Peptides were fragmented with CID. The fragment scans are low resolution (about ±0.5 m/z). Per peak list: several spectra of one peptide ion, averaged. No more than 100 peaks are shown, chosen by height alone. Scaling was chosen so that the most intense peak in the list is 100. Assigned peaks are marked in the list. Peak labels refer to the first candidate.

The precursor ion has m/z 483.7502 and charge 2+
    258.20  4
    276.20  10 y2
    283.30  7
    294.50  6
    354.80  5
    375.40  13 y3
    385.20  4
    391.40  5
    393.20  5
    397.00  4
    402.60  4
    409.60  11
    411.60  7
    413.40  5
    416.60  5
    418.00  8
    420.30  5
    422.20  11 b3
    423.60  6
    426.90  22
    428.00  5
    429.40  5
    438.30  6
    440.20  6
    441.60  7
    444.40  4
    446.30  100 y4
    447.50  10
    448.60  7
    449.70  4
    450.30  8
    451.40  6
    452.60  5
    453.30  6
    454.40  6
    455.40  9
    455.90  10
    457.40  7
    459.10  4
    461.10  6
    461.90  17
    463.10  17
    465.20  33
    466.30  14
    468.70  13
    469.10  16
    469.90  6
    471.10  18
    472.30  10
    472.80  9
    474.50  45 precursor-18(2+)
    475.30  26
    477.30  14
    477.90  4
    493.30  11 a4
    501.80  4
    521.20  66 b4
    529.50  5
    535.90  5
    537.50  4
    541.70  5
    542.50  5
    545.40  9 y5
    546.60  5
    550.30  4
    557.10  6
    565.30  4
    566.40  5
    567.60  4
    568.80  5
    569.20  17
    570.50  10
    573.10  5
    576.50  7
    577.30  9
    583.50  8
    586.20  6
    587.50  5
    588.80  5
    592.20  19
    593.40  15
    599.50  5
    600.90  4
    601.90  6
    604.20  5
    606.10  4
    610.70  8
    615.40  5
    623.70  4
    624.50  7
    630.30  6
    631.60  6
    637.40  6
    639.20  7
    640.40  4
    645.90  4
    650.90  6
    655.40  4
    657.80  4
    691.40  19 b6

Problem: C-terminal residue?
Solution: Lysine, K.

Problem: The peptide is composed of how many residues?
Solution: 8 residues in total.

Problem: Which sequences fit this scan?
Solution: Q(-17.03)FYVAVEK (confidence 95%)

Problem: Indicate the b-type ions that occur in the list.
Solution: b3, b4 and b6.

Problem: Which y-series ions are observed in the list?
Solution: y2, y3, y4 and y5.

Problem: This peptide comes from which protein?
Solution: ATP-dependent RNA helicase eIF4A (tif1, P47943), residues 234 to 241.